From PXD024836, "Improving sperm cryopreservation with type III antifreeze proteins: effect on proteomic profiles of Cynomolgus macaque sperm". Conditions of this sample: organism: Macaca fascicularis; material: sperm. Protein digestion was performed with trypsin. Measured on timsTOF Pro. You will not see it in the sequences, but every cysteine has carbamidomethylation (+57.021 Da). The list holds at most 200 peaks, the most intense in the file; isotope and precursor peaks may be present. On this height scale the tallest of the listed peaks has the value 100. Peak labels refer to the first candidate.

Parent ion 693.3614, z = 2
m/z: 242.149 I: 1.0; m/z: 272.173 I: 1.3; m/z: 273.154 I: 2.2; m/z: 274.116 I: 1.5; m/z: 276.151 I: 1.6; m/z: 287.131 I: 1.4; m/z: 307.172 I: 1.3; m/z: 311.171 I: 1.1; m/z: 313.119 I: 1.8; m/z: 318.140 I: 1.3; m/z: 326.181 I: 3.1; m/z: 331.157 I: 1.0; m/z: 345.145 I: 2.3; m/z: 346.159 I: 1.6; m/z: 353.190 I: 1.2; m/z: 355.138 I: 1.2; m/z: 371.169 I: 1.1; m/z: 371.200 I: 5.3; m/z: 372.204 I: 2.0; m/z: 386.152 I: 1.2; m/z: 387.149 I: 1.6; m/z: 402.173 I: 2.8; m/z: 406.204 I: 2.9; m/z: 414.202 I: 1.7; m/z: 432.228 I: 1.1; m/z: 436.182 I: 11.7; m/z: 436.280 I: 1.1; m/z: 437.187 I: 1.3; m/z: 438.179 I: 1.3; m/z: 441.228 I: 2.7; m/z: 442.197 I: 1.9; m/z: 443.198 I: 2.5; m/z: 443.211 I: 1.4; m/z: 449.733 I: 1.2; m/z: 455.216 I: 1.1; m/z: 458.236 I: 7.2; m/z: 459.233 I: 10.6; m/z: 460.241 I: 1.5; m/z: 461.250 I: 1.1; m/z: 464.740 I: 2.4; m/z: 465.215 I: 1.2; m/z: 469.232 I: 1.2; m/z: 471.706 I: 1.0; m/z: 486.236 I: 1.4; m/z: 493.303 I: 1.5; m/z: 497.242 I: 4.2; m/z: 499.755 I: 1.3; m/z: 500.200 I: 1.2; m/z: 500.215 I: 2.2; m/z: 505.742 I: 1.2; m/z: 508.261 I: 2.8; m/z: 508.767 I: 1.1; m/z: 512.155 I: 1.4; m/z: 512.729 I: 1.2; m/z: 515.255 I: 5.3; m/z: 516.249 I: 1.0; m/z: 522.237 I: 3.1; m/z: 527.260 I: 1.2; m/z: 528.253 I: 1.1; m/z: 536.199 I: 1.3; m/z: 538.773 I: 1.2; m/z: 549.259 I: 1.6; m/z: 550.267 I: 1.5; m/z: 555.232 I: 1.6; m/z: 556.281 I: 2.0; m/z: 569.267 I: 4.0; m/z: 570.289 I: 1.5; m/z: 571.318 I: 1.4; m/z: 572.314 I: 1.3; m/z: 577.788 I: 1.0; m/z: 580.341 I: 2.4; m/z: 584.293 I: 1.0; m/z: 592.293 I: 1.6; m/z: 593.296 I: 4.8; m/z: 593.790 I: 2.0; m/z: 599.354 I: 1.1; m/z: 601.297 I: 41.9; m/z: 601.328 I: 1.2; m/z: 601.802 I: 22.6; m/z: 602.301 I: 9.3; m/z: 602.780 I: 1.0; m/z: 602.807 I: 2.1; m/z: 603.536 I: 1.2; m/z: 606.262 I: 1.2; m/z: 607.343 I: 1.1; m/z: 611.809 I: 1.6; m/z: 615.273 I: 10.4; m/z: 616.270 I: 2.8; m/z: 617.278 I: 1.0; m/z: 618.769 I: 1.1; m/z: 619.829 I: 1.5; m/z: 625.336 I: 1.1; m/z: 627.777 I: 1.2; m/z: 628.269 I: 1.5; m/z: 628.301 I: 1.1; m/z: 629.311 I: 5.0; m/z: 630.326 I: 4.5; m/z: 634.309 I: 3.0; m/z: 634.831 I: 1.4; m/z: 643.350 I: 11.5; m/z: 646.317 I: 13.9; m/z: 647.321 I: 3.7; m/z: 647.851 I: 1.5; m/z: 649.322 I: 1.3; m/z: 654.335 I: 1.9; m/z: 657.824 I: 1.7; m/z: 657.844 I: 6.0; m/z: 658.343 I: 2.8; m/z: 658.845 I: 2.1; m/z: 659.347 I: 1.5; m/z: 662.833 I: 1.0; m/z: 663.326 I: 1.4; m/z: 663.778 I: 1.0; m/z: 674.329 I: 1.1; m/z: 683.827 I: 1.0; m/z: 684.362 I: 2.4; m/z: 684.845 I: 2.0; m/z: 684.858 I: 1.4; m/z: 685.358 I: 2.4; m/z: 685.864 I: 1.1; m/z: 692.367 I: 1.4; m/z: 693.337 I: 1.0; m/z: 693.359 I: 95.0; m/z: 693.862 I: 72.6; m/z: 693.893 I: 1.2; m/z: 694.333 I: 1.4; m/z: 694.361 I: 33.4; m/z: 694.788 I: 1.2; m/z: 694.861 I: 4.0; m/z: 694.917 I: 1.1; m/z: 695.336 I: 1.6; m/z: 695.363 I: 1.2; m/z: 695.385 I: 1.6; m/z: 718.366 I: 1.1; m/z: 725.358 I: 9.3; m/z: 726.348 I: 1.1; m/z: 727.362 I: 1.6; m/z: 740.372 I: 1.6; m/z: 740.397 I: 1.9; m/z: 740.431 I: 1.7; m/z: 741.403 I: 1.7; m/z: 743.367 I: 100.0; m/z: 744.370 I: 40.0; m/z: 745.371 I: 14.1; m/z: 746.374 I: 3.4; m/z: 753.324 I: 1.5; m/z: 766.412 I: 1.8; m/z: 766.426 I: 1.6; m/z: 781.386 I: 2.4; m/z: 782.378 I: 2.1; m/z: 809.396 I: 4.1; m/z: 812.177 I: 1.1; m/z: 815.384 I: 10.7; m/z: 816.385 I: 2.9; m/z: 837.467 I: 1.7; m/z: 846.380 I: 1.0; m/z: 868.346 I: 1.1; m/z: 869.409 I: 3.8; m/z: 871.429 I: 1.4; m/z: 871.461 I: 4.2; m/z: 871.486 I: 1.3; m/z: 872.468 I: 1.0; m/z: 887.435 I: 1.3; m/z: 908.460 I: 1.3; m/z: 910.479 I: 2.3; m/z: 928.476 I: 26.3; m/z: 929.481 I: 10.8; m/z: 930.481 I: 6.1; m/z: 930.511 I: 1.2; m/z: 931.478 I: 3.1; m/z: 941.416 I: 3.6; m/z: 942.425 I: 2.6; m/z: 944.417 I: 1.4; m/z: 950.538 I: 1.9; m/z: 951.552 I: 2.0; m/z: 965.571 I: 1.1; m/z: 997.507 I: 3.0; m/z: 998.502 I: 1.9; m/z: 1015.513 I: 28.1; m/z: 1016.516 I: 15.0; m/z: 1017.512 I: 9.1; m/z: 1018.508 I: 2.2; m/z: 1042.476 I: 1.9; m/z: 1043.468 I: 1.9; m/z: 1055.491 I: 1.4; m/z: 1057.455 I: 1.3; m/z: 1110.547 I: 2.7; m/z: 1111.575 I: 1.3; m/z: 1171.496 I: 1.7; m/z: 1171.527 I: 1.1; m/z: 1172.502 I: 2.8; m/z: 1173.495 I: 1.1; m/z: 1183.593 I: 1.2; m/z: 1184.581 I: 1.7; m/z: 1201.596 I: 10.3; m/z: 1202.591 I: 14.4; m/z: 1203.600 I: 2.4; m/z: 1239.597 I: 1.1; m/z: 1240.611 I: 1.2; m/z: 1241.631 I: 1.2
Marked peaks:
- 276.151: y2 +EK
- 436.182: y3 +C
- 549.259: y4 +I
- 646.317: y5 +P
- 743.367: y6 +P
- 871.461: y7 +K
- 928.476: y8 +G
- 464.740: y8^2
- 1015.513: y9 +S
- 508.261: y9^2
- 1201.596: y10 +W
- 601.297: y10^2
- 657.844: y11^2 +I
- 371.200: b3 +AIW
- 458.236: b4 +S
- 515.255: b5 +G
- 643.350: b6 +K
- 740.397: b7 +P
- 950.538: b9 +PI
- 1239.597: b11 +CE
- 628.301: y5-18
- 725.358: y6-18
- 726.348: y6-17
- 910.479: y8-18
- 997.507: y9-18
- 499.755: y9-17^2
- 1183.593: y10-18
- 592.293: y10-18^2
- 649.322: y11-17^2
- 353.190: b3-18
- 497.242: b5-18
- 625.336: b6-18
- 684.362: parent-18^2
- 684.845: parent-17^2
- 693.359: parent^2
- 273.154: internal-SGK
- 274.116: internal-WS
- 371.169: internal-PIC
- 459.233: internal-WSGK
- 500.215: internal-PICE
- 372.204: b3 isotope
- 437.187: y3 isotope
- 508.767: y9^2 isotope
- 601.802: y10^2 isotope
- 602.301: y10^2 2nd isotope
- 602.807: y10^2 3rd isotope
- 647.321: y5 isotope
- 658.343: y11^2 isotope
- 658.845: y11^2 2nd isotope
- 659.347: y11^2 3rd isotope
- 684.858: parent-18^2 isotope
- 693.862: parent^2 isotope
- 694.361: parent^2 2nd isotope
- 694.861: parent^2 3rd isotope
- 741.403: b7 isotope
- 744.370: y6 isotope
- 745.371: y6 2nd isotope
- 746.374: y6 3rd isotope
- 872.468: y7 isotope
- 929.481: y8 isotope
- 930.481: y8 2nd isotope
- 931.478: y8 3rd isotope
- 998.502: y9-18 isotope
- 1016.516: y9 isotope
- 1017.512: y9 2nd isotope
- 1018.508: y9 3rd isotope
- 1202.591: y10 isotope
- 1203.600: y10 2nd isotope
- 1240.611: b11 isotope
Shortlist:
#1 AIWSGKPPICEK (prob. 50%)
#2 AIWSGKPPLCEK (prob. 50%)
Precursor neutral mass: 1384.708 Da